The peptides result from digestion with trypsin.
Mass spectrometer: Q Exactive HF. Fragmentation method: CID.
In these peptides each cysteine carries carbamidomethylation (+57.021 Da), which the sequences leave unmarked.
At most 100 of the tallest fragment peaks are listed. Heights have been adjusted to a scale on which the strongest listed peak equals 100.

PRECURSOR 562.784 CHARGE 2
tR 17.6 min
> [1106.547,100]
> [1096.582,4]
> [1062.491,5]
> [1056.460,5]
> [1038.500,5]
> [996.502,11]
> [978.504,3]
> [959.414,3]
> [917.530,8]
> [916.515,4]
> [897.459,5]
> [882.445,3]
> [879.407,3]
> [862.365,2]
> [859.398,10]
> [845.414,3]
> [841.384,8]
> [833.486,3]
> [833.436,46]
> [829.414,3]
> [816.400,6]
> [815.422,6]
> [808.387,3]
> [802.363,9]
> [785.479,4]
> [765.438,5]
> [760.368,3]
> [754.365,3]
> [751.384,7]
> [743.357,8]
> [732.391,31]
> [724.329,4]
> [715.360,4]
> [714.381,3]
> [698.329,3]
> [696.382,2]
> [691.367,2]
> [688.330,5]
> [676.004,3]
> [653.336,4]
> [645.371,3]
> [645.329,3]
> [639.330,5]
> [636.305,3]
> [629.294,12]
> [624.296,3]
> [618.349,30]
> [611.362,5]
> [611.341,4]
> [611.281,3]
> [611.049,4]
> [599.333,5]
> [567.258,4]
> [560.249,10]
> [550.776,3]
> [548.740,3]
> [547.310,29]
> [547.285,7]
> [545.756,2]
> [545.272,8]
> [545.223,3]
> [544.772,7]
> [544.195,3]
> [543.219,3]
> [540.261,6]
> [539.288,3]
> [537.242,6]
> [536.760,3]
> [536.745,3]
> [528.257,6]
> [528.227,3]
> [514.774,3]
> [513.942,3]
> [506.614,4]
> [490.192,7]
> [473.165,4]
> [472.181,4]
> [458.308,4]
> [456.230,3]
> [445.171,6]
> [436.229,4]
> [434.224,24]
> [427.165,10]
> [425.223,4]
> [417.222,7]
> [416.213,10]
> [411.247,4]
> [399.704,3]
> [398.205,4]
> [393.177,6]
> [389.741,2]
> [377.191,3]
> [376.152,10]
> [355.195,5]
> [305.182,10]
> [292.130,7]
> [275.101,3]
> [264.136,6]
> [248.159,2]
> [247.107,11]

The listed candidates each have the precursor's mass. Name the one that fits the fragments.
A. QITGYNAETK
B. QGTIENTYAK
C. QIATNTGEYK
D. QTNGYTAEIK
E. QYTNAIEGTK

E

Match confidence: 99%
Peak assignments: y2 = 248.16, a2 = 264.14, b2-NH3 = 275.10, b2 = 292.13, y3 = 305.18, b3-NH3 = 376.15, b3 = 393.18, y4-H2O = 416.21, y8²⁺ = 417.22, y4 = 434.22, b4-NH3 = 490.19, y5 = 547.31, b5-H2O = 560.25, y6 = 618.35, y7-H2O = 714.38, y7-NH3 = 715.36, y7 = 732.39, y8-H2O = 815.42, y8 = 833.44, b8-H2O = 859.40, y9 = 996.50